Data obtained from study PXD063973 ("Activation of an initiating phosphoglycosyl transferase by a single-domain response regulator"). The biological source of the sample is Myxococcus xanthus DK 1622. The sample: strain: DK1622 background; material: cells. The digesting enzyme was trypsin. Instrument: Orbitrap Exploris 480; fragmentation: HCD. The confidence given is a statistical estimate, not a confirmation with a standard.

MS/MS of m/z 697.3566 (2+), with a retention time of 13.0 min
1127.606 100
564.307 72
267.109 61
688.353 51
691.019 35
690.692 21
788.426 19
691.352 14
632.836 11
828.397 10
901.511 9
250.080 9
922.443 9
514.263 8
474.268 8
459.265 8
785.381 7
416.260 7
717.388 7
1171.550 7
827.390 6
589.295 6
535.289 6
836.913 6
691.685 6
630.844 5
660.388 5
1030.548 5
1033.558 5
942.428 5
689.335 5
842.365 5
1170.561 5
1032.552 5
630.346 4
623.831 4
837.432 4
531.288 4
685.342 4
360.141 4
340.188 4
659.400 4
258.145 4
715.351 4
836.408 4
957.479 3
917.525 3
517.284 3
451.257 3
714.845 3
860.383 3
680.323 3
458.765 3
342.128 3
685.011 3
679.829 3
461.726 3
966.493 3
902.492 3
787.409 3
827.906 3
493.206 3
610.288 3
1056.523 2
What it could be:
1) EHPEIAKDIEGR: 99%
Modifications: none; Elemental formula: C59H96N18O21; Calculated mass: 1392.6997 Da; Mass error: -0.8 ppm; Intensity explained: 57%; Observed mass: 1392.699 Da; Order not shown by the fragments: I9-R12
Peaks accounted for: b2 267.109; internal PEI 340.188; y8^2+ 451.257; y4 474.268; b4 493.206; y10^2+ 564.307; y5 589.295; y11-18^2+ 623.831; y11^2+ 632.836; prec-18^2+ 688.353; y6 717.388; b7-18 787.409; y7 788.426; y8 901.511; y9 1030.548; y10 1127.606
Probable co-eluting peptide: ETEIHSYPYQK, 2+, precursor 697.83. Ions: b3 360.141; y4 535.289; y6 785.381; b7 860.383; y7 922.443